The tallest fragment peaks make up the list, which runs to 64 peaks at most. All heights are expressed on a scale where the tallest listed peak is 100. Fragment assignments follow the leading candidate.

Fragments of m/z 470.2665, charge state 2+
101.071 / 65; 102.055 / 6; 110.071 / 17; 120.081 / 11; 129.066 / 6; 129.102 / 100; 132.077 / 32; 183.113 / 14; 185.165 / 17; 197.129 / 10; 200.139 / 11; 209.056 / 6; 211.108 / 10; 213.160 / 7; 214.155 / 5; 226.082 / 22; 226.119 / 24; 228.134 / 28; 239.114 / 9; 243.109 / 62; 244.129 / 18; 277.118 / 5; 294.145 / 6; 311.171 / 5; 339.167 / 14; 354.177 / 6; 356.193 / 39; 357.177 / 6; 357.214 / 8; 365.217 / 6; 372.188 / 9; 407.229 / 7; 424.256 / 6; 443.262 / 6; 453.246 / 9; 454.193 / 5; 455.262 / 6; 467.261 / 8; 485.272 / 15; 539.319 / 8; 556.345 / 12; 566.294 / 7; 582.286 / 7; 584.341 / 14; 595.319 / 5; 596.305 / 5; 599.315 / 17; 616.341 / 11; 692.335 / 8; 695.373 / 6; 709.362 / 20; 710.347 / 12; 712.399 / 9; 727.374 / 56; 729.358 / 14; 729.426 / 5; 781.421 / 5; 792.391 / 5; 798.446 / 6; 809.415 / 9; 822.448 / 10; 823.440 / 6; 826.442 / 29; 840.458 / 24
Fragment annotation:
a1	101.071
y1-18	129.102
a2	200.139
b2-17	211.108
y2-18	226.119
b2	228.134
y2	244.129
internal QID(-18.01)	339.167
internal LNQ	356.193
y3	357.214
b4	455.262
y4-18	467.261
y4	485.272
b5-17	566.294
y5-17	582.286
y5	599.315
y6-17	695.373
y6	712.399
Peptide matches: {"QVLNQID(-18.01)K": "strong"}
Modified residues: dehydration on D7 | Chemical formula: C41H70N12O13 | Calculated mass: 938.5185 Da | Precursor mass error: -0.1 ppm | Explained intensity: 41% | Bond coverage: 5 of 7 | Taxon: Mus musculus | Observed mass: 938.518 Da

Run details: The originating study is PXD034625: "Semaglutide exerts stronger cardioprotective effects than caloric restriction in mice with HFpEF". The analysed material came from Mus musculus. Conditions of this sample: material: blood plasma. The enzyme used for digestion was trypsin. The spectra were recorded with HCD fragmentation.